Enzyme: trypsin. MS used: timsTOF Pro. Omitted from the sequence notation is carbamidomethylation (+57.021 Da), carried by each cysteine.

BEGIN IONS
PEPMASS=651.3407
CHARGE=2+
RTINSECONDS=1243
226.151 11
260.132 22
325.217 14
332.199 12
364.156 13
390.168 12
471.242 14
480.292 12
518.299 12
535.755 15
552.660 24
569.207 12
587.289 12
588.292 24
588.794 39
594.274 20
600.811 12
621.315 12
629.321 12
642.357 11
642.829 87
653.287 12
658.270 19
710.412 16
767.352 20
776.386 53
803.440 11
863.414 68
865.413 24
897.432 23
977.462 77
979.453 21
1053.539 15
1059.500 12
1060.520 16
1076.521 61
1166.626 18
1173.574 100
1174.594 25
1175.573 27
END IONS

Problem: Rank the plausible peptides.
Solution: KPVNSEEMVLR
Certainty: 99%

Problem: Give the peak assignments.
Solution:
ion	m/z
y4+	518.30
y6+	776.39
y7+	863.41
y8+	977.46
y9+	1076.52
y10+	1173.57
y10++	587.29
b2+	226.15
b3+	325.22
y9-NH3+	1059.50
b7-NH3+	767.35
p-NH3++	642.83